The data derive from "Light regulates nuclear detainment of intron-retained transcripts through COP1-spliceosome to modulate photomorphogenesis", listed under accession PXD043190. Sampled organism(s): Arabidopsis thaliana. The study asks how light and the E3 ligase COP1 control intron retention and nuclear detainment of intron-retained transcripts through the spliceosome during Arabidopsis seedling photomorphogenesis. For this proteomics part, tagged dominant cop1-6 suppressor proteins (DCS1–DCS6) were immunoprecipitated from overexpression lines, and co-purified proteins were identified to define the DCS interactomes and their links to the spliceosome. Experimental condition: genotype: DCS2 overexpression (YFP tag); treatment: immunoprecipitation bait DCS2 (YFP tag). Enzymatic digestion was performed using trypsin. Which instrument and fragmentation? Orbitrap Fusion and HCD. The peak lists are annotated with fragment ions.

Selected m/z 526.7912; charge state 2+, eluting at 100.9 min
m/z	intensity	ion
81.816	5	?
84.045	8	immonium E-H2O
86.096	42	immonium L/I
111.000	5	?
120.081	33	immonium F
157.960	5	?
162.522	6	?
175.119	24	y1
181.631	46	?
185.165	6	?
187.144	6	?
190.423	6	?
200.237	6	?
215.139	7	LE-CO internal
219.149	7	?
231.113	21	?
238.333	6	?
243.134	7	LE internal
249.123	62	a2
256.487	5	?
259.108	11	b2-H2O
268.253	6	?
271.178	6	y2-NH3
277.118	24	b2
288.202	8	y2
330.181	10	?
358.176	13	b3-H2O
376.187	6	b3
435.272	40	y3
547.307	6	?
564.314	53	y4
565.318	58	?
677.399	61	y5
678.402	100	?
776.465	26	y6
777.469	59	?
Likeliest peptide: EFVLEFIR (high, 99%)
Modified residues: none
Error: -2.3 ppm
Share of listed intensity explained: 54%
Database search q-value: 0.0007
Termini: one end was not made by the enzyme
Stretches of unproven order: E1-F2